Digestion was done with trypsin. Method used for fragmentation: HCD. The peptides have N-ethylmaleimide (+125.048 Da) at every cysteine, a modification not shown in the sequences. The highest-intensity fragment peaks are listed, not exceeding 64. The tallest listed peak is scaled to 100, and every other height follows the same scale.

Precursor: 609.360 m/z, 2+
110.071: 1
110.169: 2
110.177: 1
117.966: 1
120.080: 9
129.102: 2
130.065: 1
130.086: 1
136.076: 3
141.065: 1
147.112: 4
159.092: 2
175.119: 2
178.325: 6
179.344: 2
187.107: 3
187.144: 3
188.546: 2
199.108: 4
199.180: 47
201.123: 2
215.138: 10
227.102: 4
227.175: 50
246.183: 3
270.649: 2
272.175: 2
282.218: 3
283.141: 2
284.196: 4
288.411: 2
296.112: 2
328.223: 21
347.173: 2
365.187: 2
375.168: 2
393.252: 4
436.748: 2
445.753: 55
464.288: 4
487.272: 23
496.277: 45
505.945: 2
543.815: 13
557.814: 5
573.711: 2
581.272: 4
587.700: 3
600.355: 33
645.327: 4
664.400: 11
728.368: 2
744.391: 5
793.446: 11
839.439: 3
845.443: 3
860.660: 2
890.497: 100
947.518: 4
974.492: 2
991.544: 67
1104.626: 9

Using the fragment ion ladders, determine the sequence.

The neutral mass of the precursor (m/z 609.360, 2+) is 1216.705 Da.

From the C-terminus, the y series, with water plus one proton (19.018) as its origin:
y1 147.112: +128.094 = K
y2 246.183: +99.071 = V
y3 393.252: +147.069 = F
y4 464.288: +71.036 = A
y6 664.400: +200.112 = a gap (could be L/I + S, or T + V, in either order)
y7 793.446: +129.046 = E
y8 890.497: +97.051 = P
y9 991.544: +101.047 = T
y10 1104.626: +113.082 = L/I
Remaining mass between the last y ion and MH+: 113.09 = L/I

From the N-terminus, the b series, with one proton (1.007) as its origin:
b2 227.175: +226.168 = perhaps L/I + L/I
b3 328.223: +101.048 = T

What the steps support is LLTPE[gap 200.112]AFVK; they leave the rest open. L stands for leucine or isoleucine, which have the same mass.

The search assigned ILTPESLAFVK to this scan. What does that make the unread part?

200.112 = SL (calculated 200.116)
Peptide mass: 1216.707 Da (calculated).

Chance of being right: 99%
Labelled peaks: 120.080 Imm-F | 129.102 y1-H2O | 130.086 y1-NH3 | 147.112 y1 | 187.144 int. LT-CO | 199.108 int. TP | 199.180 a2 | 201.123 int. SL | 215.138 int. LT | 227.102 int. PE | 227.175 b2 | 246.183 y2 | 328.223 b3 | 393.252 y3 | 436.748 y8-H2O^2+ | 445.753 y8^2+ | 464.288 y4 | 487.272 y9-H2O^2+ | 496.277 y9^2+ | 543.815 y10-H2O^2+ | 600.355 parent-H2O^2+ | 645.327 int. PESLAF | 664.400 y6 | 793.446 y7 | 890.497 y8 | 991.544 y9 | 1104.626 y10